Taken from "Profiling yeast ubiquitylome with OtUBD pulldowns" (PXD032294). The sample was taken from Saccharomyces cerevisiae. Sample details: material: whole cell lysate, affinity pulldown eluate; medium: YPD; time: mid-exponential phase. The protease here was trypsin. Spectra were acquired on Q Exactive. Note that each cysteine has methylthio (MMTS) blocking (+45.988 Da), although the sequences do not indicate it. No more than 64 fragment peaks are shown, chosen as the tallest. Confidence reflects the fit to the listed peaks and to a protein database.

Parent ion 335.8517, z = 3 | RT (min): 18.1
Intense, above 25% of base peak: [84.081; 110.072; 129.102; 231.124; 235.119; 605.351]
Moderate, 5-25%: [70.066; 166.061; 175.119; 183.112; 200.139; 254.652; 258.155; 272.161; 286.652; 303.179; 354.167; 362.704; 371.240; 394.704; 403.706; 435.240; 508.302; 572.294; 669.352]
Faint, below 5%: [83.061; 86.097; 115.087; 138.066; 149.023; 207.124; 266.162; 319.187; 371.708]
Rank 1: AKHPHLM(ox)R
Confidence: almost certain
Competing matches: nothing close
Formula: C43H72N16O10S; Precursor mass error: -0.5 ppm; Matched intensity: 52%; Bonds covered: 5 of 7; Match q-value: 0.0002; Organism: Saccharomyces cerevisiae; Residues the ladder does not order: A1-K2, L6-M7
Assigned peaks:
70.066,immonium P
84.081,immonium K-NH3
86.097,immonium L/I
110.072,immonium H
175.119,y1
183.112,b2-NH3
200.139,b2
254.652,y4-CH4SO++
258.155,y2-CH4SO
286.652,y4++
319.187,b3-H2O
371.240,y3-CH4SO
371.708,y6-CH4SO++
403.706,y6++
435.240,y3
508.302,y4-CH4SO
572.294,y4
605.351,y5-CH4SO
669.352,y5